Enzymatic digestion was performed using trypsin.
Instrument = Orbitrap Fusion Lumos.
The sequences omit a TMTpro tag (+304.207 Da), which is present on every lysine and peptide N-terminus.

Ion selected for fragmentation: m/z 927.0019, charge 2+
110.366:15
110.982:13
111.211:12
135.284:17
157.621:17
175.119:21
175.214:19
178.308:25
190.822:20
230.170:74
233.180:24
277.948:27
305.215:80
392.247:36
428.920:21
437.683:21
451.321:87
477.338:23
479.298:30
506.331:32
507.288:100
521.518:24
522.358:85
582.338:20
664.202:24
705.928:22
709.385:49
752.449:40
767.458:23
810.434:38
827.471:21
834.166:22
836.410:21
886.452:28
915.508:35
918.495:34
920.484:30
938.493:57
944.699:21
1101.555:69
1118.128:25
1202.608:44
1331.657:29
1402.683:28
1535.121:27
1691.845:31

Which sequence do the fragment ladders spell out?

The precursor appears at m/z 927.0019 with charge 2+; its neutral mass is 1851.989 Da.

y fragments, read from the C-terminus, starting with one water and one proton (19.018):
y1 451.321: +432.303 = K(+304.21)
y2 522.358: +71.037 = A
y4 752.449: +230.091 = possibly E + T, or M + V
y5 915.508: +163.059 = Y
Gap between the last y ion and the whole peptide (MH+): 937.49 = an unresolved gap

b series, N-terminal residue first, counted from a proton (1.007):
b 507.288: +506.281 = possibly A + M, or C + V, or D + S, after taking off the terminal +304.21
b 709.385: +202.097 = possibly A + M, or C + V, or T + T
b 810.434: +101.049 = T
b 938.493: +128.059 = Q
b 1101.555: +163.062 = Y
b 1202.608: +101.053 = T
b 1331.657: +129.049 = E
b 1402.683: +71.026 = A
Beyond the last b ion, up to the whole peptide (MH+, less water): 432.30 = K(+304.21)

These singly charged ions give only part of the sequence: <506.281><202.097>TQYTEAK.

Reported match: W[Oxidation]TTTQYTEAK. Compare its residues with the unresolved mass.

The gap of 506.281 is [TMTpro]-W[Oxidation], calculated 506.281.
The gap of 202.097 is TT, calculated 202.095.
Whole peptide: calculated 1851.986 Da, measured 1851.989.

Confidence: probable, 90%
Ion assignments: 305.22 intact tag, 451.32 y1, 479.30 a1, 507.29 b1, 522.36 y2, 709.39 b3, 752.45 y4, 810.43 b4, 915.51 y5, 918.50 prec-NH3++, 920.48 b5-H2O, 938.49 b5, 1101.56 b6, 1202.61 b7, 1331.66 b8, 1402.68 b9